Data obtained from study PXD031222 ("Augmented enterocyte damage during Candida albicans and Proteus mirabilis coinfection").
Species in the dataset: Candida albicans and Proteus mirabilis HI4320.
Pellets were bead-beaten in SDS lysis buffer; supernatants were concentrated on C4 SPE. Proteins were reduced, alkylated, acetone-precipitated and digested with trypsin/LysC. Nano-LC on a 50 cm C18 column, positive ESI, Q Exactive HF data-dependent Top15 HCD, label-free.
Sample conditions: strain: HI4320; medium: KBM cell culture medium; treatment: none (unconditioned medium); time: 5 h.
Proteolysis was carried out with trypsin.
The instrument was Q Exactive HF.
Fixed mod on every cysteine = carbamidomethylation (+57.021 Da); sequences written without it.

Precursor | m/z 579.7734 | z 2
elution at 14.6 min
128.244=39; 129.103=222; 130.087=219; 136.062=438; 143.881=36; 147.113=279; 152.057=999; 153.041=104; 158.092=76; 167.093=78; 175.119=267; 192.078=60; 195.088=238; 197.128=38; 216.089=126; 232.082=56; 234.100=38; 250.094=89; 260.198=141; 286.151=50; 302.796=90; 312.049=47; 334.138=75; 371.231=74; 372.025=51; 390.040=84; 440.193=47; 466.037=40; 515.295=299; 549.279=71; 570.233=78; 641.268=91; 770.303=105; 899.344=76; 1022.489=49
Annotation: {"129.103": "y1-H2O", "130.087": "y1-NH3", "147.113": "y1", "167.093": "a2", "195.088": "b2", "234.100": "b3-H2O", "260.198": "y2", "371.231": "y3-H2O", "570.233": "b7", "641.268": "b8", "770.303": "b9", "899.344": "b10"}
Suggested sequence: HGGSGSSAEEIK, 0.99
Modified residues: none | Backbone bonds with an ion: 6 of 11 | Source protein: Fructose-bisphosphate aldolase (fbaA, B4EUH9) | Taxon: Proteus mirabilis | Precursor neutral mass: 1157.532 Da | Termini: one end was not made by the enzyme